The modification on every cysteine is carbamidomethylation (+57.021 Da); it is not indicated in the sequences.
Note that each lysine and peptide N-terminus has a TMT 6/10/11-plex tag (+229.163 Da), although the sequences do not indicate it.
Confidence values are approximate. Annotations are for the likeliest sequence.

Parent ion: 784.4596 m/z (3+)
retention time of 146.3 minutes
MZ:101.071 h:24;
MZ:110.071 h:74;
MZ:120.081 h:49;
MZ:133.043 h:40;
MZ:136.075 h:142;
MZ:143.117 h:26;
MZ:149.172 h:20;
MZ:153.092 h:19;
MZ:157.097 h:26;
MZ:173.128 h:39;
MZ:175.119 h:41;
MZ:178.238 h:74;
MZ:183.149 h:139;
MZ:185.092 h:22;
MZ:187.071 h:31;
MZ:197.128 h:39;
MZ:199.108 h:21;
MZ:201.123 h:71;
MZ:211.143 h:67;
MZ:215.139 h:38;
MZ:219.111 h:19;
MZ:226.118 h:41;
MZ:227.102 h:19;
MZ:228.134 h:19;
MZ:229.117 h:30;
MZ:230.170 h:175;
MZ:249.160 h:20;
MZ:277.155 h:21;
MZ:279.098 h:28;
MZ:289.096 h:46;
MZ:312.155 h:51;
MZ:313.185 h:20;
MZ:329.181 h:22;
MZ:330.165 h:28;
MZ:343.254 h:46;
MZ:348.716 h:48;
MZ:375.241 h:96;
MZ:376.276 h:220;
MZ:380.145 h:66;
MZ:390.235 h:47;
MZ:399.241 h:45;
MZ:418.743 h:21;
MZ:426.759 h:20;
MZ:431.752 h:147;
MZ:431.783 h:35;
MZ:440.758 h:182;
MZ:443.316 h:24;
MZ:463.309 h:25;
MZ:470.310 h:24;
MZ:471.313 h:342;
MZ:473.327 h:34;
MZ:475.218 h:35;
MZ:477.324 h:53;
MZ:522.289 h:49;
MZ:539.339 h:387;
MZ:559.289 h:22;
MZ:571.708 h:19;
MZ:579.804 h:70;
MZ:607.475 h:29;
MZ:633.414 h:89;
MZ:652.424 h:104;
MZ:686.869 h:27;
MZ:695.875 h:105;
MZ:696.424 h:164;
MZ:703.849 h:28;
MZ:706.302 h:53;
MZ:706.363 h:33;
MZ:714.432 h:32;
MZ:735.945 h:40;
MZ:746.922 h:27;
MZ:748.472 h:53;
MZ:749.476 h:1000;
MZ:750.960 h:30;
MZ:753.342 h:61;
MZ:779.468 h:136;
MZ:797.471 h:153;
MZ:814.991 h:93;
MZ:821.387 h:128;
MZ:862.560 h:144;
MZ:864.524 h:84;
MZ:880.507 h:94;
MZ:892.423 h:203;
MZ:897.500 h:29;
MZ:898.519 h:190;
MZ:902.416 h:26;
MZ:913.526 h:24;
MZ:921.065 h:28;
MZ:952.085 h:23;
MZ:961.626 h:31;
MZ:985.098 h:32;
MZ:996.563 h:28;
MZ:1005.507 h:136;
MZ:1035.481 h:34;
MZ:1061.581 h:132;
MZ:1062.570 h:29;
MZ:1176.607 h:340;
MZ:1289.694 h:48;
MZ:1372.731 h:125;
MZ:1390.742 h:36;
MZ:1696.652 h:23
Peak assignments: 101.071 Q immonium, 136.075 Y immonium, 173.128 int(TV-CO), 183.149 int(LP-CO), 197.128 int(IT-H2O), 201.123 int(TV), 211.143 int(LP), 215.139 int(IT), 226.118 int(QP), 229.117 int(DI), 230.170 tag ion, 249.160 int(IY-CO), 277.155 int(IY), 279.098 int(YD), 312.155 int(DIT-H2O), 330.165 int(DIT), 343.254 b1+, 375.241 y4++, 376.276 y1+, 380.145 int(TYD), 431.783 y5++, 443.316 a2+, 471.313 b2+, 539.339 y2+, 652.424 y3+, 696.424 b4+, 706.302 int(PQTTYD), 749.476 y4+, 779.468 b5-H2O+, 797.471 b5+, 862.560 y5+, 880.507 b6-H2O+, 898.519 b6+, 961.626 y6+, 1061.581 b7+, 1176.607 b8+, 1289.694 b9+, 1372.731 b10-H2O+, 1390.742 b10+
Best candidate: LQPQTTYDITVLPIYK [0.99]
Molecular formula: C105[13C]8H181N21[15N]2O30
Share of listed intensity explained: 63%
Bonds covered: 14 of 15
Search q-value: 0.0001
Source protein: Collagen type XII alpha 1 chain (COL12A1, A0ABI7XGY5)
Protein positions: 1055-1070
Taxon: Felis catus
Observed mass: 2350.357 Da
Order not shown by the fragments: P3-Q4

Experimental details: The analysed material came from Felis catus. Experimental condition: material: kidney medulla. Protein digestion was performed with trypsin. The spectra were recorded on Orbitrap Fusion Lumos.